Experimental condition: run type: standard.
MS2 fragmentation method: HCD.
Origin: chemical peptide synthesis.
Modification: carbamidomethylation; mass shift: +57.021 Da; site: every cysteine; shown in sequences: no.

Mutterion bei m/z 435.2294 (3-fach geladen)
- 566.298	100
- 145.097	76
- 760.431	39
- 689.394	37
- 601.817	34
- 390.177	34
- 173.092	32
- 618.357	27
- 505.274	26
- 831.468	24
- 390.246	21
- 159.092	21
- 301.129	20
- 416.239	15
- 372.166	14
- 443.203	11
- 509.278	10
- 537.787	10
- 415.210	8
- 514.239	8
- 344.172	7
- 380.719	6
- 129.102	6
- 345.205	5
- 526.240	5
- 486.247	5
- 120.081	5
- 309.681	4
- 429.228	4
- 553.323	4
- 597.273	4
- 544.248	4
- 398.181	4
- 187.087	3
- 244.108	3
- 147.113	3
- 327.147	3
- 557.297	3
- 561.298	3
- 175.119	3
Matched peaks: 147.113 (y1 +K); 390.246 (y3 +SR); 505.274 (y4 +D); 618.357 (y5 +L); 309.681 (y5^2); 689.394 (y6 +A); 760.431 (y7 +A); 380.719 (y7^2); 831.468 (y8 +A); 416.239 (y8^2); 509.278 (y9^2 +W); 537.787 (y10^2 +G); 566.298 (y11^2 +G); 601.817 (y12^2 +A); 173.092 (b2 +TA); 544.248 (b6); 129.102 (y1-H2O); 557.297 (y11-H2O^2); 526.240 (b6-H2O); 597.273 (b7-H2O); 145.097 (a2); 429.228 (p-H2O^3); 244.108 (internal-GW); 301.129 (internal-GGW); 372.166 (internal-AGGW); 159.092 (immonium W)
Peptide candidates:
- TAGGWAAALDSRK [secure]
Modified residues: none; Precursor error: -1.3 ppm; Precursor neutral mass: 1302.666 Da; Residues the ladder does not order: S11-R12